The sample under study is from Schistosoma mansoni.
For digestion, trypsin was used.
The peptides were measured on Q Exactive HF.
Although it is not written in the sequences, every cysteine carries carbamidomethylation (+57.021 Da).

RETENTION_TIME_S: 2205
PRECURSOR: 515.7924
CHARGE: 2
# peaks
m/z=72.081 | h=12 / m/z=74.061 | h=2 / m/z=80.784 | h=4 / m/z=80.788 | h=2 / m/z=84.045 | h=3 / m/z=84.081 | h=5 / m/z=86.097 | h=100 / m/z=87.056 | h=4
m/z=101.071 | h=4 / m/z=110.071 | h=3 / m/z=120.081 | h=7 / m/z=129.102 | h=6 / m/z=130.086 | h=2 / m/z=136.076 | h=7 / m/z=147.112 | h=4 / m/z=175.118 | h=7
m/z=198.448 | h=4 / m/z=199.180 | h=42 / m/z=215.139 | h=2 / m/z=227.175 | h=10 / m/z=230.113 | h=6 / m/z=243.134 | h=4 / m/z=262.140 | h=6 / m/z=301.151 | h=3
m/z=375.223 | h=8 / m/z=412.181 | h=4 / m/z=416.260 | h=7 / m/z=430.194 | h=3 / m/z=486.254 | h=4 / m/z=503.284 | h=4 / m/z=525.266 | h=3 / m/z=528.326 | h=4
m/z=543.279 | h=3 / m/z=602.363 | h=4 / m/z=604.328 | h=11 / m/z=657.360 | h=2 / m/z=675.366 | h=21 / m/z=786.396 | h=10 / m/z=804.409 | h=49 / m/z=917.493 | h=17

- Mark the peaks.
  immonium L/I (86.097); y7 (804.409); a2 (199.180); y6 (675.366); y8 (917.493); y5 (604.328); y7-H2O (786.396); b2 (227.175); y3 (375.223); y1-H2O (129.102); TQ internal (230.113); y2 (262.140); immonium K-NH3 (84.081); y1 (147.112); LE internal (243.134); y4-NH3 (486.254); immonium Q (101.071); y4 (503.284); ATQ internal (301.151); immonium E-H2O (84.045); EATQ internal (430.194); y6-H2O (657.360); LE-CO internal (215.139); immonium T (74.061); y1-NH3 (130.086)

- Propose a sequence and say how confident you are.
  1) ILEATQLDK - very high, 99%

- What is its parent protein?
  Paramyosin (A0A3Q0KIP4), residues 731 to 739; the same sequence is also encoded elsewhere (other genes: 3).

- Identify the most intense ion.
  m/z 86.097 is assigned as immonium L/I, that is, the immonium ion of leucine or isoleucine.